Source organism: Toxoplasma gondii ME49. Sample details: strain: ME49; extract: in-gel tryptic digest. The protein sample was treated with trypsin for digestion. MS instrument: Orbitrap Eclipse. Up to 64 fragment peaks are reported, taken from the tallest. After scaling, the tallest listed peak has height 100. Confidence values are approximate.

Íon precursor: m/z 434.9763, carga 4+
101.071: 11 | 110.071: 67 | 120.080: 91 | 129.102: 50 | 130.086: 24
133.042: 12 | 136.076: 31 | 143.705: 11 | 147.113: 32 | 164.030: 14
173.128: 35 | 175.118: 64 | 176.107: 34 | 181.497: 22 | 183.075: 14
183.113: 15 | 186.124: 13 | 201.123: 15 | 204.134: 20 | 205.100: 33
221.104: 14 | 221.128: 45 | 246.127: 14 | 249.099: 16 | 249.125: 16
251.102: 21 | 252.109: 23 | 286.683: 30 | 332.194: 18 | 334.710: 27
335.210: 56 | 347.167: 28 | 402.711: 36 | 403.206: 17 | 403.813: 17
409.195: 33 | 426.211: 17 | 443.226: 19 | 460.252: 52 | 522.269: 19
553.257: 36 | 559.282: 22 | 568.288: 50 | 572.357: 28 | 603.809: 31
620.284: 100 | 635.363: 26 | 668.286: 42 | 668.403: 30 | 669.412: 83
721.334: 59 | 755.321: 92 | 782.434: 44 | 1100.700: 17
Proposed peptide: RHDILFHTDAAQGAGK [99%]
Precursor error: +0.4 ppm
Explained intensity: 36%
Organism: Toxoplasma gondii
Fragment ions: 101.071 imm. Q, 110.071 imm. H, 120.080 imm. F, 129.102 y1-H2O, 130.086 y1-NH3, 147.113 y1, 186.124 y2-H2O, 204.134 y2, 205.100 b3++, 332.194 y4, 409.195 b3, 443.226 y5-NH3, 460.252 y5, 559.282 b9-H2O++, 568.288 b9++, 603.809 b10++, 635.363 b5, 782.434 b6